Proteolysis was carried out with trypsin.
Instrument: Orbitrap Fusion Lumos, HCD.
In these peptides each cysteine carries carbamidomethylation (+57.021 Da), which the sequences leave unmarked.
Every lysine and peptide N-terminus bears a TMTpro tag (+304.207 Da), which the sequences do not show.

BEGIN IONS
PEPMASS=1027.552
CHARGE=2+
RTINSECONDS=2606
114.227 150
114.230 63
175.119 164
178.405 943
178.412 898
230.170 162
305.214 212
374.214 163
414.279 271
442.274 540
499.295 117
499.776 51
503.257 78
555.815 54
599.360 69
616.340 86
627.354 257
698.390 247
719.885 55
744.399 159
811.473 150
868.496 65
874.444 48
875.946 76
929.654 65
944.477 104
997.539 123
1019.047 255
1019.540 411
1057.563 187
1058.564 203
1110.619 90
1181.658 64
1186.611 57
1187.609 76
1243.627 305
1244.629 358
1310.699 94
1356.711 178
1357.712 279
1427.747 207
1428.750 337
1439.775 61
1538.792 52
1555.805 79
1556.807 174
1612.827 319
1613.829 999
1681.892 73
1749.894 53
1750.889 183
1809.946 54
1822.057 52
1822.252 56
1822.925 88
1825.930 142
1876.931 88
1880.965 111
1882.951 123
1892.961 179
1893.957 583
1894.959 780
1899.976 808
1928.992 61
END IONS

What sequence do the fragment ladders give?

At charge 2+, a precursor m/z of 1027.552 gives a neutral mass of 2053.089 Da.

With water plus a proton (19.018) as the starting point, the y ladder from the C-terminus reads:
y1 175.119: +156.101 = R
y3 374.214: +199.095 = perhaps A + Q (order unknown)
y4 503.257: +129.043 = E
y5 616.340: +113.083 = L/I
y6 744.399: +128.059 = Q
y8 944.477: +200.078 = perhaps A + E (order unknown)
y9 1057.563: +113.086 = L/I
y10 1186.611: +129.048 = E
y11 1243.627: +57.016 = G
y12 1356.711: +113.084 = L/I
y13 1427.747: +71.036 = A
y14 1555.805: +128.058 = Q
y15 1612.827: +57.022 = G
MH+ - last y ion: 441.27 = H with the terminal +304.21

b series (read from the N-terminus; start 1.007, a proton):
b1 442.274: +441.267 = H with the terminal +304.21
b2 499.295: +57.021 = G
b3 627.354: +128.059 = Q
b4 698.390: +71.036 = A
b5 811.473: +113.083 = L/I
b6 868.496: +57.023 = G
b7 997.539: +129.043 = E
b8 1110.619: +113.080 = L/I
b9 1181.658: +71.039 = A
b10 1310.699: +129.041 = E

From these steps alone: HGQALGELAEQLE<gap 199.095>R. Read L as L or I.

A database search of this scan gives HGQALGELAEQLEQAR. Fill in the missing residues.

199.095 = QA (calculated 199.096)
The peptide's calculated mass is 2053.088 Da.

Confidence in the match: confident, 99%
Matched peaks: b1 = 442.274; precursor-NH3++ iso1 = 1019.540; y11 iso1 = 1244.629; y13 iso1 = 1428.750; y15 = 1612.827; y11 = 1243.627; y12 iso1 = 1357.712; a1 = 414.279; b3 = 627.354; precursor-NH3++ = 1019.047; b4 = 698.390; whole tag = 305.214; y13 = 1427.747; y9 iso1 = 1058.564; y9 = 1057.563; y12 = 1356.711; y1 = 175.119; y3 = 374.214; y6 = 744.399; b5 = 811.473; b7 = 997.539; b2 = 499.295; y8 = 944.477; b10 = 1310.699; b8 = 1110.619; y5 = 616.340; y14 = 1555.805; y4 = 503.257; y10 iso1 = 1187.609; a3 = 599.360; b6 = 868.496; b9 = 1181.658; y10 = 1186.611; b11++ = 719.885; b8++ = 555.815; y14-NH3 = 1538.792